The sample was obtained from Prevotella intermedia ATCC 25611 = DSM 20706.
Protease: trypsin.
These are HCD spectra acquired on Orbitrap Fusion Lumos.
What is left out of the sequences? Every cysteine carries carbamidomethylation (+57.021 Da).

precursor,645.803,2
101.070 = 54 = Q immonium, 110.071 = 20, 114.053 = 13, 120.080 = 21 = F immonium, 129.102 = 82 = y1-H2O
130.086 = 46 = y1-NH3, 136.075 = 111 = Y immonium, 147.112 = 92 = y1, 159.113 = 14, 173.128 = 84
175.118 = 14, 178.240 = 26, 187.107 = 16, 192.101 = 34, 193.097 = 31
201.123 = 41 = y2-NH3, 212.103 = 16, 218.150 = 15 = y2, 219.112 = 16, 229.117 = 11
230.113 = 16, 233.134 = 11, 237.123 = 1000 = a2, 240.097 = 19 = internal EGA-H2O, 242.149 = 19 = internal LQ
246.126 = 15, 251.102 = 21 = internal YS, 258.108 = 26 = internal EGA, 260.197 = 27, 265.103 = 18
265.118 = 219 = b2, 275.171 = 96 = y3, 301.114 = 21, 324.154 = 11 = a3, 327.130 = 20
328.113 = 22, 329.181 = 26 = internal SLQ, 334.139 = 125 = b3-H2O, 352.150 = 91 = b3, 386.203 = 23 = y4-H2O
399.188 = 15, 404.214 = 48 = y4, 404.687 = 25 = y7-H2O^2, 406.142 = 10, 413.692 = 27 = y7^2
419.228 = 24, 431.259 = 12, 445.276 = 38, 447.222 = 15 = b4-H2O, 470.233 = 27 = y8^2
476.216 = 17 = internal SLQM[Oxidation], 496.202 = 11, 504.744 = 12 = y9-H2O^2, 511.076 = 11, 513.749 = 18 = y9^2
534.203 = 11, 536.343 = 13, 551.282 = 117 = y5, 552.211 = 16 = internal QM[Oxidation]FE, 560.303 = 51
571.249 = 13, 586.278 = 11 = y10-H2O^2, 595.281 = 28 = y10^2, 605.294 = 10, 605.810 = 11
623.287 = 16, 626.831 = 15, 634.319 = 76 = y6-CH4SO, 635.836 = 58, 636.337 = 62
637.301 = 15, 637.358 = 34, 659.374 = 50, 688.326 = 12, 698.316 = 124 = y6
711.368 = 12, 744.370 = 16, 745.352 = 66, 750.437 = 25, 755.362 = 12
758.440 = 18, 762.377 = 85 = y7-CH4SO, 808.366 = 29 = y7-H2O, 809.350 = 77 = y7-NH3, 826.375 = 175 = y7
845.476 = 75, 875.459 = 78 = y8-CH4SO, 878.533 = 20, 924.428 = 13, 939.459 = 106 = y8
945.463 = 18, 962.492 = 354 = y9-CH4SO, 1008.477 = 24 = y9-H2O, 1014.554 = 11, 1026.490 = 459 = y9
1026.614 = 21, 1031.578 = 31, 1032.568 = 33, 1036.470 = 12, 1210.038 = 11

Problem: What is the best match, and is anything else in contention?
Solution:
#1 TYSLQM[Oxidation]FEGAK: secure

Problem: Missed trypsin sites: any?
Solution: No missed cleavages.

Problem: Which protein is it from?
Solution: S9 family peptidase (CUB97_08910, A0A2M8MAU8), residues 218 to 228; the same sequence is also encoded elsewhere (other genes: 14).

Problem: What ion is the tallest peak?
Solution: The ion observed at m/z 237.123 is a2. It represents the first 2 residues (TY), charge 1+, minus CO.

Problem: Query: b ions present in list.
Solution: b2 and b3.